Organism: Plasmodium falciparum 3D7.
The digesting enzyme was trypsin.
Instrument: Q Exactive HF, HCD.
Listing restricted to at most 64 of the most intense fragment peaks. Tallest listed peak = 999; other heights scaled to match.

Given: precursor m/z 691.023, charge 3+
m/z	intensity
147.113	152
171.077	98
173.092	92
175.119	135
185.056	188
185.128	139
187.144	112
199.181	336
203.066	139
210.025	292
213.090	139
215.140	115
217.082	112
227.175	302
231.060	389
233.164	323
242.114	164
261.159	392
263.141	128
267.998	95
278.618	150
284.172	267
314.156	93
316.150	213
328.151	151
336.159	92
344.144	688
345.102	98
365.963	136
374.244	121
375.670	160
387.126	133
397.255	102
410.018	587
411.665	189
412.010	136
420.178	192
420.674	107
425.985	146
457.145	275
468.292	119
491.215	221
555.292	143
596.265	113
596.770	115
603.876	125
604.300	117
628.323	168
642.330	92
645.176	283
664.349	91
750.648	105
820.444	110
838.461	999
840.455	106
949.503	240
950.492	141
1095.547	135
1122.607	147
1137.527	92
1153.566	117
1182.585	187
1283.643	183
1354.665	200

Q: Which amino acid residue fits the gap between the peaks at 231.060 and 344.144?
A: The gap amounts to 113.084; the matching residue is leucine or isoleucine (L/I) at residue mass 113.084.

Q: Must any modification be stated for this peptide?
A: Modified: yes (carbamidomethylation on C14).

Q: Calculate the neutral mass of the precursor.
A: 2070.047 Da, calculated as (m/z − 1.00728) × 3.

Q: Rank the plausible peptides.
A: DDLFLIATSEQPLC[+57.0215]ALHK
Assignment confidence: almost certain, 99%

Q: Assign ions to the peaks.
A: [(147.113, "y1"), (203.066, "a2"), (231.060, "b2"), (284.172, "y2"), (316.150, "a3"), (344.144, "b3"), (374.244, "int LFL"), (397.255, "y3"), (468.292, "y4"), (491.215, "b4"), (555.292, "int PLC[+57.0215]AL"), (604.300, "b5"), (628.323, "y5"), (642.330, "y11 2+"), (838.461, "y7"), (949.503, "y8-NH3"), (1095.547, "y9"), (1182.585, "y10"), (1283.643, "y11"), (1354.665, "y12")]

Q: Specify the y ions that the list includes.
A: y1, y2, y3, y4, y5, y7, y9, y10, y11 and y12.

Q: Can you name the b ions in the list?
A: b2, b3, b4 and b5.

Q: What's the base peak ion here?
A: m/z: 838.461 | Ion: y7 | Description: the last 7 residues (PLCALHK), charge 1+